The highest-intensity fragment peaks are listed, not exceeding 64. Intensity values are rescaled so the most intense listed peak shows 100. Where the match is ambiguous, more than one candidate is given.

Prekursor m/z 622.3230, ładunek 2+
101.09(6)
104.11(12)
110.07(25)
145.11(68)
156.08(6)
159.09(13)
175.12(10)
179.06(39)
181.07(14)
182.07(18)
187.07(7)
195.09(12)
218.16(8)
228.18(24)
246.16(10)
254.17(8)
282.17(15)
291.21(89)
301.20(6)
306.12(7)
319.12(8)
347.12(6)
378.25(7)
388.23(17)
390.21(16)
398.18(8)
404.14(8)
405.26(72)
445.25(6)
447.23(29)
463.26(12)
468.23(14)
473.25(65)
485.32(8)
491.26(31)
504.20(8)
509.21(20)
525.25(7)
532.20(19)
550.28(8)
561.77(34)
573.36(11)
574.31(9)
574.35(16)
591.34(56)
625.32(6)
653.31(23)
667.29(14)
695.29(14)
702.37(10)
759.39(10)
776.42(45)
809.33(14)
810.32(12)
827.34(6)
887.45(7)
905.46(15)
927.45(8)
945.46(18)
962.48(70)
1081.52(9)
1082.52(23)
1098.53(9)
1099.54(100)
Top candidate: (+144.10)-HGEGQWNK(+144.10)
ID confidence: 99%
Chemical formula: C49[13C]6H82N16[15N]2O15
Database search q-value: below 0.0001
Protein: Bisphosphoglycerate mutase (Bpgm, P15327)
Location: 11-18
Taxon: Mus musculus
Neutral mass: 1242.631 Da
Stretches of unproven order: none
Fragment annotation: 110.07 imm. H; 145.11 intact tag; 159.09 imm. W; 187.07 int GE; 254.17 a1; 282.17 b1; 291.21 y1; 388.23 y2-NH3; 405.26 y2; 468.23 b3; 525.25 b4; 574.31 y3-NH3; 591.34 y3; 625.32 a5; 653.31 b5; 702.37 y4-NH3; 759.39 y5-NH3; 776.42 y5; 887.45 y6-H2O; 905.46 y6; 945.46 y7-NH3; 962.48 y7

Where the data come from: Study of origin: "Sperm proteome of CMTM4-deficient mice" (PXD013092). The origin of the sample is Mus musculus. Recorded for this sample: material: sperm; itraq mix: Cmtm4 knockout and wild type. Enzyme: trypsin. The instrument in this experiment was Q Exactive.